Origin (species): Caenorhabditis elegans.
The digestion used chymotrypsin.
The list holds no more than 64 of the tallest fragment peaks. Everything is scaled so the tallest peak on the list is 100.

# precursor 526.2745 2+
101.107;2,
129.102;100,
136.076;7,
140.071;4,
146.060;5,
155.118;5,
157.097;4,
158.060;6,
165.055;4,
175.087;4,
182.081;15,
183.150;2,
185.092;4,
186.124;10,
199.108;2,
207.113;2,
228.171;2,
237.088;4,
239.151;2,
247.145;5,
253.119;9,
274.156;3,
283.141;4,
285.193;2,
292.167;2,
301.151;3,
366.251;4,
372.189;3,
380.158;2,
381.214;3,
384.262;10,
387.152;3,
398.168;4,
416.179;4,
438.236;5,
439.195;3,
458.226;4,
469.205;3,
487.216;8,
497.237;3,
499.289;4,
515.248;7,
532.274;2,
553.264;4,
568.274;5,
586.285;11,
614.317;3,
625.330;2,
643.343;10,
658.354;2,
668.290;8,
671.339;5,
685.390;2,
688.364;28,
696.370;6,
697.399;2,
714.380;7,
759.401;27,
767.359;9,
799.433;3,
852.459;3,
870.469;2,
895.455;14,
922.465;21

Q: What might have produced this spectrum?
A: GVKVDDGKAY (0.99)

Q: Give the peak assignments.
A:
y1	182.08
y2	253.12
y3	381.21
y4	438.24
y5	553.26
y6	668.29
y7	767.36
y8	895.46
b2	157.10
b3	285.19
b4	384.26
b5	499.29
b6	614.32
b7	671.34
b8	799.43
b9	870.47
b4-H2O	366.25
b9-H2O	852.46
a2	129.10
a7	643.34
internal GK	186.12
internal VK	228.17
internal DGK	301.15
internal DGKA	372.19
internal VDDG	387.15
internal DDGK	416.18
internal KVDD	458.23
immonium K	101.11
immonium Y	136.08

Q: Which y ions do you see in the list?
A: y1, y2, y3, y4, y5, y6, y7 and y8.

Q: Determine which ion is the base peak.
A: That peak, m/z 129.102, is a2: the first 2 residues (GV), charge 1+, minus CO.